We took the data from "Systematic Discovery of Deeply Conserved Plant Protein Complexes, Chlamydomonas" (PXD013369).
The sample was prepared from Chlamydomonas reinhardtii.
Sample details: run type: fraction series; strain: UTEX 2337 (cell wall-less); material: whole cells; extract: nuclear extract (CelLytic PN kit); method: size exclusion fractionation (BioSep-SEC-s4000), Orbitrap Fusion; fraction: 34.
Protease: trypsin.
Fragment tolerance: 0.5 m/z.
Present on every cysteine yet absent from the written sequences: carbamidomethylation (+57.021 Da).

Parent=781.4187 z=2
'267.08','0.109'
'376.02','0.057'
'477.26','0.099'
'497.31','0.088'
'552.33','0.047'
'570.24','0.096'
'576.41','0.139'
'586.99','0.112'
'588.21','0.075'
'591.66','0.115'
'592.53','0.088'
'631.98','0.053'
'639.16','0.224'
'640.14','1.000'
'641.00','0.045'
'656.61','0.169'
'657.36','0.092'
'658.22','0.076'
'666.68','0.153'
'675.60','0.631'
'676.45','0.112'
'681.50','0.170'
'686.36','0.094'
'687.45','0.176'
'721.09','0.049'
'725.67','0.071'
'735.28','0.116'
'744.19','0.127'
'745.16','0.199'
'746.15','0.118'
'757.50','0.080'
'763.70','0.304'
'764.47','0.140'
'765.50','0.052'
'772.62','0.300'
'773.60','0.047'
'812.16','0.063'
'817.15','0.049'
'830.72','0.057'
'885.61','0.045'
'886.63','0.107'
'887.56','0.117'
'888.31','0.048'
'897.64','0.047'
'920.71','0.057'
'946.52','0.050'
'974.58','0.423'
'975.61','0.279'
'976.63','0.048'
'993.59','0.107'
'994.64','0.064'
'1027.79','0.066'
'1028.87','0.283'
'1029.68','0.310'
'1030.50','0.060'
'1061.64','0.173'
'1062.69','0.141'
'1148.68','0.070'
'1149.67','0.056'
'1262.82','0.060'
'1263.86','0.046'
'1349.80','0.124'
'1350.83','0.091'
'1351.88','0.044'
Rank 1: LVSGGSSPTTVVTATGK
Conf.: near certain
Could also be: -
Calculated mass: 1560.8359 Da
Bonds covered: 8 of 16
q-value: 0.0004
From protein: DRBM domain-containing protein (CHLRE_03g199550v5, A0A2K3DZG6)
Observed mass: 1560.823 Da
Order taken from the database: L1-V2, P8-T10, T13-K17
Peak annotations: {"477.26": "y5", "570.24": "b7-H2O", "576.41": "y6", "631.98": "y14^2", "675.60": "y7 or y15^2", "772.62": "p-H2O^2", "887.56": "b10", "974.58": "y10", "975.61": "y10 isotope", "1061.64": "y11", "1062.69": "y11 isotope", "1148.68": "y12", "1149.67": "y12 isotope", "1262.82": "y14", "1263.86": "y14 isotope", "1349.80": "y15", "1350.83": "y15 isotope"}